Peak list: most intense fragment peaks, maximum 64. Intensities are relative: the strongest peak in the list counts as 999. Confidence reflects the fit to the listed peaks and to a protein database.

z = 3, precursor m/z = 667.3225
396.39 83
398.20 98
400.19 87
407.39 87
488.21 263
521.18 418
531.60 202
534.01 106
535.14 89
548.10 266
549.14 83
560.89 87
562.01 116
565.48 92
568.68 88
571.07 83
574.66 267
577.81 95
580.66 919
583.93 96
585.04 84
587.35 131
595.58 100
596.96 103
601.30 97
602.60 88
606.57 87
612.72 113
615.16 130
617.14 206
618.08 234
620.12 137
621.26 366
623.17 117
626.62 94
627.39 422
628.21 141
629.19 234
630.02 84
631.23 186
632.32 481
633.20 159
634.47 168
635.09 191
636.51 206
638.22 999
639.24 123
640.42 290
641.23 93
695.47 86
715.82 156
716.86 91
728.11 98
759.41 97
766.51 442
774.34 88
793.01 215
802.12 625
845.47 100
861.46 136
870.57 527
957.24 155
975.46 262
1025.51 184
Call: PYHATTGPLSPSKDC(+57.02)GSPK
Estimated confidence: 99%
Competing matches: none found
Modifications: carbamidomethylation on C15
Calculated monoisotopic mass: 1998.9469 Da
Cleavages seen: 7 of 18
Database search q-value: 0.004
Measured neutral mass: 1998.946 Da
Peak annotations:
ion	m/z
b3	398.20
y9²⁺	488.21
y5	548.10
y5 isotope	549.14
b11²⁺	562.01
y14²⁺	715.82
y15²⁺	766.51
y16²⁺	802.12
y17²⁺	870.57
y9	975.46
b10	1025.51

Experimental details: Organisms in this study: Mus musculus and Rattus norvegicus. Multi-epitope affinity purifications with many antibodies against synaptic proteins, using solubilized mouse brain membranes, were analysed by label-free MS to map trans-synaptic protein networks; IgG and target-knockout APs serve as negative controls. Knockdown of the tetraspanin T178B in cultured neurons tested its role in the Neurexin-T178-PTPR core module. Sample conditions: material: brain membrane fraction; treatment: affinity purification with anti-NXPH3; method: Orbitrap Elite, CID top10. Proteins were cut into peptides with trypsin. Fragmentation used: CID. Fragment m/z values are accurate only to about 0.5.